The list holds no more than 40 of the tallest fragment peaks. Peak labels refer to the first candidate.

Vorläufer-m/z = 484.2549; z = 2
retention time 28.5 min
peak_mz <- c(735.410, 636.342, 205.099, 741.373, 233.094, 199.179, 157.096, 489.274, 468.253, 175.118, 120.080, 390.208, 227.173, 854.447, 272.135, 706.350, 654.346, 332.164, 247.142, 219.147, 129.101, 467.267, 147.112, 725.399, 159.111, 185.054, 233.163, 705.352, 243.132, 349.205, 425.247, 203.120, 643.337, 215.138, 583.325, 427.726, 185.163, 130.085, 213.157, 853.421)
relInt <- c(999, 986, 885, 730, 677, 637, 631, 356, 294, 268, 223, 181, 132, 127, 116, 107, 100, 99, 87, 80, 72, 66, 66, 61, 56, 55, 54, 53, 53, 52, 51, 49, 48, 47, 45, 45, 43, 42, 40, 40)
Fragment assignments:
175.12,y1 +R
390.21,y3 +SQ
489.27,y4 +V
636.34,y5 +F
735.41,y6 +V
233.09,b2 +TM
332.16,b3 +V
205.10,a2
219.15,VF-CO internal
247.14,VF internal
120.08,imm(F)
First choice: TMVFVSQR - almost certain, 99%
Mods: none; Formula: C42H70N12O12S; Error: -0.5 ppm; Cleavages seen: 5 of 7; Source protein: ATP-dependent RNA helicase glh-1 (glh-1, P34689); Position in protein: 609-616; Taxon: Caenorhabditis elegans; Observed mass: 966.495 Da; Order not shown by the fragments: T1-M2, S6-Q7

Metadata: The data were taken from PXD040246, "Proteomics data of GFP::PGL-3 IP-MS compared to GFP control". Sample species: Caenorhabditis elegans. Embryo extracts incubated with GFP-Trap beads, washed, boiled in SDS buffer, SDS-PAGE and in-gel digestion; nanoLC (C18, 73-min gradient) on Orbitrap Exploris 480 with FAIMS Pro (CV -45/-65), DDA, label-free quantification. The sample: material: embryos; treatment: heat stress (26 °C); extract: GFP-Trap immunoprecipitation. Cleaved with trypsin. MS2 spectra: HCD, acquired on Orbitrap Exploris 480.